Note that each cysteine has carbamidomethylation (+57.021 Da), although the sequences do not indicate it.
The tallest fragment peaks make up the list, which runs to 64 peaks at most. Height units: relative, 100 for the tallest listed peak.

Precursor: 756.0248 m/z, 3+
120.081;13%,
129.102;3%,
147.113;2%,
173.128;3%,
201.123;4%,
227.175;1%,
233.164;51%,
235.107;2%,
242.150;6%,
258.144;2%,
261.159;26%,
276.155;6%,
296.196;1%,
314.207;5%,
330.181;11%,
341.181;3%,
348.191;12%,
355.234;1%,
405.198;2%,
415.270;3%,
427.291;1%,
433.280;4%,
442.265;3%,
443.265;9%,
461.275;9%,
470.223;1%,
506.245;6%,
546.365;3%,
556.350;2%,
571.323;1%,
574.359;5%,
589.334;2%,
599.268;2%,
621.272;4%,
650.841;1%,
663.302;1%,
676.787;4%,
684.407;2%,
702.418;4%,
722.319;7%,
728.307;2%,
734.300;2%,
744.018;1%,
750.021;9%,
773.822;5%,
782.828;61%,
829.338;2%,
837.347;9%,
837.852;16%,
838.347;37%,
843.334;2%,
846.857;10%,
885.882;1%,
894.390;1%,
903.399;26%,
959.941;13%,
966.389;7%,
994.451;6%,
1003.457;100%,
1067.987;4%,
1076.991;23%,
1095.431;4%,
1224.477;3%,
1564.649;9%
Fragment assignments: y1 = 147.113 | y2 = 276.155 | y3 = 405.198 | y4 = 506.245 | y5 = 621.272 | y6 = 722.319 | y7 = 837.347 | y8 = 966.389 | y9 = 1095.431 | y10 = 1224.477 | y11(2+) = 676.787 | y12(2+) = 734.300 | y13 = 1564.649 | y13(2+) = 782.828 | y14(2+) = 846.857 | y15(2+) = 903.399 | y16(2+) = 959.941 | y17(2+) = 1003.457 | y18(2+) = 1076.991 | b2 = 261.159 | b3 = 348.191 | b4 = 461.275 | b5 = 574.359 | b6 = 702.418 | b11(2+) = 650.841 | y1-H2O = 129.102 | y2-H2O = 258.144 | y13-H2O(2+) = 773.822 | y14-H2O(2+) = 837.852 | y14-NH3(2+) = 838.347 | y15-H2O(2+) = 894.390 | y17-H2O(2+) = 994.451 | y18-H2O(2+) = 1067.987 | b3-H2O = 330.181 | b4-H2O = 443.265 | b5-H2O = 556.350 | b6-H2O = 684.407 | a2 = 233.164 | a4 = 433.280 | a5 = 546.365 | p-H2O(3+) = 750.021 | int(SL-CO) = 173.128 | int(SL) = 201.123 | int(LL) = 227.175 | int(FS) = 235.107 | int(LQ) = 242.150 | int(SLL-H2O) = 296.196 | int(SLL) = 314.207 | int(PDK) = 341.181 | int(LLQ) = 355.234 | int(SLLQ) = 442.265 | int(PDKE) = 470.223 | int(PDKEE) = 599.268 | int(PDKEEE) = 728.307 | F immonium = 120.081
Leading candidate: IFSLLQPDKEEEDTDTEEK, probability 99%
PTMs: none
Molecular formula: C97H152N22O40
Theoretical neutral mass: 2265.0536 Da
Error: -0.5 ppm
Matched intensity: 97%
Bond coverage: 18 of 18
Measured neutral mass: 2265.053 Da

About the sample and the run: The sample: run type: standard. The fragments were produced by HCD. The peptides are synthetic standards.